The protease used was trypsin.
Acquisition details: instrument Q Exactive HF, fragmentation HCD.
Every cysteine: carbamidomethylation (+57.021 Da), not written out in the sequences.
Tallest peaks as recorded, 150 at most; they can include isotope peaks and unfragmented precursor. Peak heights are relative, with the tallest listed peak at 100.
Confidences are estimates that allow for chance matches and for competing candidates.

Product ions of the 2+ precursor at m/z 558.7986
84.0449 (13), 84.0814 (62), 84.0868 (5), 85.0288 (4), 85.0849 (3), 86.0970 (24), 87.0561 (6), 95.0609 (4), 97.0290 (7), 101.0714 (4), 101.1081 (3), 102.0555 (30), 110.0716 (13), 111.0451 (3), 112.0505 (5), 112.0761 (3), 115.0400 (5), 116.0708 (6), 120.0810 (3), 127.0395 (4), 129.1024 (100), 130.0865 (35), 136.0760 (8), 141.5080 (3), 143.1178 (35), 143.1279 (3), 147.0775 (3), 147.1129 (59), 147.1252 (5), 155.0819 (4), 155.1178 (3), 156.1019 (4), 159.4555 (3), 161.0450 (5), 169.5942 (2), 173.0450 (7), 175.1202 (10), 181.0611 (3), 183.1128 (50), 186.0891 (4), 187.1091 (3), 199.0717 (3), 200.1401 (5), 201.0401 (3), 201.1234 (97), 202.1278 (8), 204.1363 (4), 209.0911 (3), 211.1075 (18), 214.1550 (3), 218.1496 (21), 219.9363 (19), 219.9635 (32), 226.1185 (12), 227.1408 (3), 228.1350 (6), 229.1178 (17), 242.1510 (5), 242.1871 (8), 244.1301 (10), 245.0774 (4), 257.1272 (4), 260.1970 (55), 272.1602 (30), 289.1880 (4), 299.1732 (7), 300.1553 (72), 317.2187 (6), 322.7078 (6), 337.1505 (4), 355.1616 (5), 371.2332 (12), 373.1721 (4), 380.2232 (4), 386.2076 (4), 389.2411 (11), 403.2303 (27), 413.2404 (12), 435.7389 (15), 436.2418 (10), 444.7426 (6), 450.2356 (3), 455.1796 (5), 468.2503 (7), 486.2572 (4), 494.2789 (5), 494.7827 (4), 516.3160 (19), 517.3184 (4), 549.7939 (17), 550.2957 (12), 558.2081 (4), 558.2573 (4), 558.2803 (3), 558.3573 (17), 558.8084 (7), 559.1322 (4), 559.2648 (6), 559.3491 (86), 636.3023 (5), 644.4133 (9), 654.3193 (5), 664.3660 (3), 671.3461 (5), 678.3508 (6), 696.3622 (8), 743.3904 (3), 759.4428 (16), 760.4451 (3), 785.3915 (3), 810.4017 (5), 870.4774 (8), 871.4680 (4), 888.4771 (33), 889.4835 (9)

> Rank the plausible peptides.
EVEDKINAAK - confident, 99%

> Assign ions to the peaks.
147.1129: y1 +K; 218.1496: y2 +A; 289.1880: y3 +A; 403.2303: y4 +N; 516.3160: y5 +I; 644.4133: y6 +K; 322.7078: y6++; 759.4428: y7 +D; 380.2232: y7++; 888.4771: y8 +E; 444.7426: y8++; 494.2789: y9++ +V; 229.1178: b2 +EV; 450.2356: b8++; 129.1024: y1-H2O; 130.0865: y1-NH3; 200.1401: y2-H2O; 272.1602: y3-NH3; 386.2076: y4-NH3; 870.4774: y8-H2O; 871.4680: y8-NH3; 435.7389: y8-H2O++; 211.1075: b2-H2O; 455.1796: b4-H2O; 696.3622: b6-H2O; 810.4017: b7-H2O; 102.0555: a1; 201.1234: a2; 549.7939: p-H2O++; 186.0891: internal-NA; 228.1350: internal-IN; 242.1871: internal-KI; 244.1301: internal-DK; 245.0774: internal-ED; 257.1272: internal-NAA; 299.1732: internal-INA; 355.1616: internal-EDK-H2O; 373.1721: internal-EDK; 486.2572: internal-EDKI; 84.0449: Imm-E-H2O; 84.0814: Imm-K-NH3; 86.0970: Imm-L/I; 87.0561: Imm-N; 101.1081: Imm-K; 85.0849: Imm-K-NH3 isotope; 202.1278: a2 isotope; 436.2418: y8-H2O++ isotope; 494.7827: y9++ isotope; 517.3184: y5 isotope; 550.2957: p-H2O++ isotope; 760.4451: y7 isotope; 889.4835: y8 isotope

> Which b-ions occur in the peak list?
b2 and b8.

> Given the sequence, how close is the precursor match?
The calculated m/z comes out at 558.7984, for an error of +0.4 ppm.

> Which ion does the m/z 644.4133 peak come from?
The peak at m/z 644.4133 belongs to y6, i.e. the last 6 residues (KINAAK), charge 1+.